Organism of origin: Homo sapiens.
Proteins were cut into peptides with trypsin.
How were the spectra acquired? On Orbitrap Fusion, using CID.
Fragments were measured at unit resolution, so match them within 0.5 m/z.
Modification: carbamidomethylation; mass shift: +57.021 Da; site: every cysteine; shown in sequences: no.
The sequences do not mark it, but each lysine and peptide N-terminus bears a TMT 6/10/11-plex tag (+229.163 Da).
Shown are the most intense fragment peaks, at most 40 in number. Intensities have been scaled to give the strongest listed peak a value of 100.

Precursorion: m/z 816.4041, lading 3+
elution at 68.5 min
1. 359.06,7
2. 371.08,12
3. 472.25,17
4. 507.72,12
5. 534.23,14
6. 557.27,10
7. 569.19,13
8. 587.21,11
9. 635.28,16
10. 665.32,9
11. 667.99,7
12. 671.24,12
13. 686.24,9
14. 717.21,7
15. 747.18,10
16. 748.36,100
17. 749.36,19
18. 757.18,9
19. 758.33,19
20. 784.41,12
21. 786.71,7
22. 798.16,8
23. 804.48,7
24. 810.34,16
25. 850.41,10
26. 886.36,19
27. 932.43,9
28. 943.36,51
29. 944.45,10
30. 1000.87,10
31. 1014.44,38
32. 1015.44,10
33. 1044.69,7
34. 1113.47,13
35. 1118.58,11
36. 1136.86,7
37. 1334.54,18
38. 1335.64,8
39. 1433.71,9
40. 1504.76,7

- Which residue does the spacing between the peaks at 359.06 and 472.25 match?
  Observed difference: 113.19. Matching residue: leucine or isoleucine (L/I). Residue mass: 113.08.

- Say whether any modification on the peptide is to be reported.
  No, there is none to report.

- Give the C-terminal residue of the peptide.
  Arginine, R.

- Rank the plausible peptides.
  ELYIPSGESEVAGGASHSSGQR
Assignment confidence: confident
Runners-up: none close

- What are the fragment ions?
    359.06 b(1)+
  472.25 b(2)+
  507.72 y(11)++
  534.23 y(5)+
  557.27 y(12)++
  635.28 b(3)+
  665.32 y(14)++
  667.99 b(10)++
  671.24 y(6)+
  717.21 b(11)++
  748.36 b(4)+
  749.36 b(4)+ M+1
  758.33 y(7)+
  850.41 y(18)++
  886.36 y(9)+
  932.43 b(6)+
  943.36 y(10)+
  944.45 y(10)+ M+1
  1000.87 b(18)++
  1014.44 y(11)+
  1015.44 y(11)+ M+1
  1044.69 b(19)++
  1113.47 y(12)+
  1118.58 b(8)+
  1136.86 b(21)++
  1334.54 b(10)+
  1335.64 b(10)+ M+1
  1433.71 b(11)+
  1504.76 b(12)+

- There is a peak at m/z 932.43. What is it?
  The annotation at m/z 932.43 is b(6)+, which stands for the first 6 residues (ELYIPS), charge 1+.